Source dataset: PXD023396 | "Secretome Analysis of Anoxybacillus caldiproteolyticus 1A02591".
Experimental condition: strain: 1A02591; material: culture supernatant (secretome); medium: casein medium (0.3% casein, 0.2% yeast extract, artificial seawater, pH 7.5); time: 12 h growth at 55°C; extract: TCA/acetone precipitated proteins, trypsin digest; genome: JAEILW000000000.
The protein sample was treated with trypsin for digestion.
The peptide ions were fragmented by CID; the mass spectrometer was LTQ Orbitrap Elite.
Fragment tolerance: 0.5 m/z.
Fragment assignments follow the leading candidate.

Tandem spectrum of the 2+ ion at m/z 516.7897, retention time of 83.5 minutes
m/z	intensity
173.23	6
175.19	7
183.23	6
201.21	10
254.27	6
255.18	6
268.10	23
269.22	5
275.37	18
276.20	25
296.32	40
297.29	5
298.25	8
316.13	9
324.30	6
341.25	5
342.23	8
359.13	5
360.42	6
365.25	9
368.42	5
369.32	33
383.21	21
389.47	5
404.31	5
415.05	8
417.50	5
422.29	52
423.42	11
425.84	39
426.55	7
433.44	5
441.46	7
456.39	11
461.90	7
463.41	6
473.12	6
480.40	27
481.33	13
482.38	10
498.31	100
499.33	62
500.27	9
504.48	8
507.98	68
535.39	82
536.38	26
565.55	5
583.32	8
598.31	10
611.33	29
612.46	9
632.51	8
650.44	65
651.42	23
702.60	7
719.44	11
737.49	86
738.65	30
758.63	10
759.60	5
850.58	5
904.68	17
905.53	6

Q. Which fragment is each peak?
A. b2+ (183.23), a3+ or y4++ (268.10), y2+ (275.37), b3+ (296.32), b4-H2O+ (365.25), y6++ (369.32), b4+ (383.21), y3-H2O+ (404.31), y3+ (422.29), y3+ M+1 (423.42), y7++ (425.84), b5+ (498.31), prec-H2O++ (507.98), y4+ (535.39), y4+ M+1 (536.38), a6+ (583.32), b6+ (611.33), b6+ M+1 (612.46), y5+ (650.44), y5+ M+1 (651.42), y6-H2O+ (719.44), y6+ (737.49), y6+ M+1 (738.65), y7+ (850.58)

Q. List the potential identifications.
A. [Gln->pyro-Glu]-QALSDIFKK
Assignment confidence: 0.99
Competing matches: none found

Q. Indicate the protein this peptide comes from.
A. Maltodextrin-binding protein (HNR31_001640, A0A7W0C064), residues 60 to 68.